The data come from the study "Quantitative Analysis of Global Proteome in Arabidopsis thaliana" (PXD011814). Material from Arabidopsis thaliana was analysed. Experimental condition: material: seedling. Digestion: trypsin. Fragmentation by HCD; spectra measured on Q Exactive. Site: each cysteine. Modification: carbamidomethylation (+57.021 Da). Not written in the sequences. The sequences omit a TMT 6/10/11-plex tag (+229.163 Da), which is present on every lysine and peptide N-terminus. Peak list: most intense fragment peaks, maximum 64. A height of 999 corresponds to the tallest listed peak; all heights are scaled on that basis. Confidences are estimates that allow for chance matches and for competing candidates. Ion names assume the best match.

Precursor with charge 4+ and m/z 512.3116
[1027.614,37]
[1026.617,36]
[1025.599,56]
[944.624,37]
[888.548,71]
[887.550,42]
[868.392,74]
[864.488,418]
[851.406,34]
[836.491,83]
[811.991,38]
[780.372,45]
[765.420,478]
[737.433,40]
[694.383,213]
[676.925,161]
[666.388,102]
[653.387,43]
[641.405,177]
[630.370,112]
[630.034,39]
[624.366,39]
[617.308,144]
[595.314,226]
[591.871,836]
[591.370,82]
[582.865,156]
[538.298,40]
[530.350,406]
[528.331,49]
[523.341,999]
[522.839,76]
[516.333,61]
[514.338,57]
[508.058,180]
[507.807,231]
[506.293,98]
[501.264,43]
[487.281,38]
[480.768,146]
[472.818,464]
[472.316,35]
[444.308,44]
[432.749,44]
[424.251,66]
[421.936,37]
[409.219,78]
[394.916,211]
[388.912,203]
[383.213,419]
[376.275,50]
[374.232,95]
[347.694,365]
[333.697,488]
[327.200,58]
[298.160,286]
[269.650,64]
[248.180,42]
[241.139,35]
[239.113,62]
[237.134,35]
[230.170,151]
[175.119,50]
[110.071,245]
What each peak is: 376.28 -> y1, 530.35 -> y3, 444.31 -> y4 2+, 944.62 -> y5, 472.82 -> y5 2+, 523.34 -> y6 2+, 591.87 -> y7 2+, 394.92 -> y7 3+, 641.41 -> y8 2+, 676.93 -> y9 2+, 811.99 -> y13 2+, 424.25 -> b2, 241.14 -> b3 2+, 538.30 -> b4, 269.65 -> b4 2+, 595.31 -> b5, 298.16 -> b5 2+, 694.38 -> b6, 347.69 -> b6 2+, 765.42 -> b7, 383.21 -> b7 2+, 864.49 -> b8, 432.75 -> b8 2+, 506.29 -> b12 3+, 514.34 -> y6-H2O 2+, 582.87 -> y7-H2O 2+, 666.39 -> a6, 836.49 -> a8, 507.81 -> p-H2O 4+, 508.06 -> p-NH3 4+, 237.13 -> int VH, 239.11 -> int HT, 327.20 -> int GVAV, 409.22 -> int AVHT, 516.33 -> int TGK, 110.07 -> imm. H, 230.17 -> intact tag
Likeliest peptide: GHGGGVAVHTGKPGK
Posterior probability: 99%
Elemental formula: C82[13C]12H155N24[15N]3O23
Precursor mass error: +3.4 ppm
Bonds covered: 12 of 14
Order not shown by the fragments: G1-H2, P13-G14